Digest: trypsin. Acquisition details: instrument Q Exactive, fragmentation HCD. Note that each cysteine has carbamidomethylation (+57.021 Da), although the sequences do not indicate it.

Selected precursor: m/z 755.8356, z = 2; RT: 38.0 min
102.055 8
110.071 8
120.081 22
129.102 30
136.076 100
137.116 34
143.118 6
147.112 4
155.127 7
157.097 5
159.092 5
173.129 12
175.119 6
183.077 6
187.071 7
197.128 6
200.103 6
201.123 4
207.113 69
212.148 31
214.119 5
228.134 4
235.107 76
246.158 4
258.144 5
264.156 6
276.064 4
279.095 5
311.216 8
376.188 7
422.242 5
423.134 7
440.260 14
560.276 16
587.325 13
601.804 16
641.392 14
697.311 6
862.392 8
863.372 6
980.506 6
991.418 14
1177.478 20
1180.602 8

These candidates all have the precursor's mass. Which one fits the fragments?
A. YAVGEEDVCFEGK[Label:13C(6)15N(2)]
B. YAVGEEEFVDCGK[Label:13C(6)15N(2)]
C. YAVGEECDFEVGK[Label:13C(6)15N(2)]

Result: C, YAVGEECDFEVGK[Label:13C(6)15N(2)]. b and y ions with a match: 7 for A, 6 for B and 9 for C.

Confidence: near certain, 99%
Peak identities: 102.055 = imm(E); 120.081 = imm(F); 129.102 = int. VG-CO; 136.076 = imm(Y); 137.116 = y(1)-H2O; 155.127 = y(1); 157.097 = int. VG; 187.071 = int. GE; 207.113 = a(2); 212.148 = y(2); 228.134 = int. AVG; 235.107 = b(2); 276.064 = int. CD; 311.216 = y(3); 376.188 = int. FEV; 422.242 = y(4)-H2O; 423.134 = int. CDF; 440.260 = y(4); 587.325 = y(5); 862.392 = y(7); 991.418 = y(8); 1177.478 = y(10)